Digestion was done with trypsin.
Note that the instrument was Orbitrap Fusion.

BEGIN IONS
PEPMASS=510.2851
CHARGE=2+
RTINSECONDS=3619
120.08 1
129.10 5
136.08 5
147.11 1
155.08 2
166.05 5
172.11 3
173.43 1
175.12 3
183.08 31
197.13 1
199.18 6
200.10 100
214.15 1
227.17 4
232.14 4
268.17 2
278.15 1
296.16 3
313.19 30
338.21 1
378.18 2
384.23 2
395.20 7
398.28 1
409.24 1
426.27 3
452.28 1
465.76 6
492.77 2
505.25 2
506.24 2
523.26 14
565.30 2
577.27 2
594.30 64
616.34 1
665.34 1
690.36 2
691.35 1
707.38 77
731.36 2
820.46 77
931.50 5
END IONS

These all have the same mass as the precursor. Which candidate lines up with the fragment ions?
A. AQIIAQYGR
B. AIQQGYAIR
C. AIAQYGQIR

Chosen: A (AQIIAQYGR). Totals of matched b and y ions: 10 for A, 3 for B and 2 for C.

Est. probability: 0.99
Fragment assignments: b2 200.10 | y6 707.38 | y7 820.46 | y5 594.30 | b2-NH3 183.08 | b3 313.19 | y4 523.26 | y3 395.20 | int(II-CO) 199.18 | y8-NH3 931.50 | imm Y 136.08 | int(II) 227.17 | y2 232.14 | y1 175.12 | a2 172.11 | b4 426.27 | b3-NH3 296.16 | y3-NH3 378.18 | y4-NH3 506.24 | y5-NH3 577.27 | y6-NH3 690.36 | y4-H2O 505.25 | a4 398.28 | b4-NH3 409.24